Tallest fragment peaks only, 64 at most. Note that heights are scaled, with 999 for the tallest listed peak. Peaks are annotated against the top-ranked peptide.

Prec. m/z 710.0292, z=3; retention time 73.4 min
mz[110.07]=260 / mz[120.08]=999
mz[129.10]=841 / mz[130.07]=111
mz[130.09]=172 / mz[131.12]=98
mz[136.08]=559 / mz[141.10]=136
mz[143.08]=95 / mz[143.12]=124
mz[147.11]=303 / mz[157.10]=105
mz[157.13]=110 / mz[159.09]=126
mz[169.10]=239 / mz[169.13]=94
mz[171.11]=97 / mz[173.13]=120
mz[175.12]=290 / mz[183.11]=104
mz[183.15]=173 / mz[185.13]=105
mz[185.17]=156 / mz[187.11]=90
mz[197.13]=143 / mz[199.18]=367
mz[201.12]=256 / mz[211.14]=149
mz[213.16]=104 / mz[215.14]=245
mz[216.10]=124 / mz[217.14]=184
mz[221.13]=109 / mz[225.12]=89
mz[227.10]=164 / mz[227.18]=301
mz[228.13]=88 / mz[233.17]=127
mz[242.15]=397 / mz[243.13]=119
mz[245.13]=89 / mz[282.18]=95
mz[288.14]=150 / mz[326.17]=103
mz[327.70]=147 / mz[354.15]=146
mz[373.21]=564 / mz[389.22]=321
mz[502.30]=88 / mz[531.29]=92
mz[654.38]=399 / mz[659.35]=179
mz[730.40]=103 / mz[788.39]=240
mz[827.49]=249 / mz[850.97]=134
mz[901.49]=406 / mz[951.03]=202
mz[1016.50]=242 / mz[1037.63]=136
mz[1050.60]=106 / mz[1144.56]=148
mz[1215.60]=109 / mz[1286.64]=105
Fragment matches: y1 at 175.12, y4 at 531.29, y5 at 659.35, y6 at 788.39, y8 at 1016.50, y9 at 1144.56, y10 at 1215.60, y11 at 1286.64, b2 at 157.10, b3 at 288.14, a2 at 129.10, internal-VAA at 242.15
Proposed sequence: GVMVAAALEAAQDLEQENIR
Assignment confidence: confident
Modified residues: none
Chemical formula: C89H150N26O32S
Theoretical neutral mass: 2127.0630 Da
Error: +1.3 ppm
Share of listed intensity explained: 22%
Bonds covered: 10 of 19
Precursor neutral mass: 2127.066 Da
Stretches of unproven order: G1-V2, V4-E9, D13-L14, E17-I19

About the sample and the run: The digestion used trypsin. The spectra come from Orbitrap Exploris 480, and fragmentation was by HCD.